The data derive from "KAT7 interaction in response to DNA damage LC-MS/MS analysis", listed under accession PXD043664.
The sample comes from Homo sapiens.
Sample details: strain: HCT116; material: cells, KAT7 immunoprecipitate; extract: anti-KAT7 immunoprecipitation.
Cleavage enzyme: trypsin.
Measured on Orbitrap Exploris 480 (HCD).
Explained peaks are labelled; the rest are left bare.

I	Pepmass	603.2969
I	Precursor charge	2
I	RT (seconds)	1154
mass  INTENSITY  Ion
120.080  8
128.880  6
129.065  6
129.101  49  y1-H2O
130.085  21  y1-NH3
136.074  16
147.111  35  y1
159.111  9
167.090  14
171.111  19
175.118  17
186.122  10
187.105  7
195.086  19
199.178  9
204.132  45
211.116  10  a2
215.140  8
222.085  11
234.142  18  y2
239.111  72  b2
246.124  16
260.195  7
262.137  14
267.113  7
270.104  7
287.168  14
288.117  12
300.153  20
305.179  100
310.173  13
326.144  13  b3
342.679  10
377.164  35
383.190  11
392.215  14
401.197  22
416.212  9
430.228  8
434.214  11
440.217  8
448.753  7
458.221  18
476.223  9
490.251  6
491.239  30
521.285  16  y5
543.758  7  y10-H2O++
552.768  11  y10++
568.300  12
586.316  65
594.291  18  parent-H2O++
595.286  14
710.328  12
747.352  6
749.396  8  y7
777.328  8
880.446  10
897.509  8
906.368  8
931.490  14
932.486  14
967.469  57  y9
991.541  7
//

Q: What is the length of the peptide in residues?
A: It has 11 residues.

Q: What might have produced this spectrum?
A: THSMIDSSLSK
Confidence: very strong
Close rivals: none found

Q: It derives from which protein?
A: Amphiregulin (AREG, P15514), residues 188 to 198.

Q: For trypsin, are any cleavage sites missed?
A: None were missed.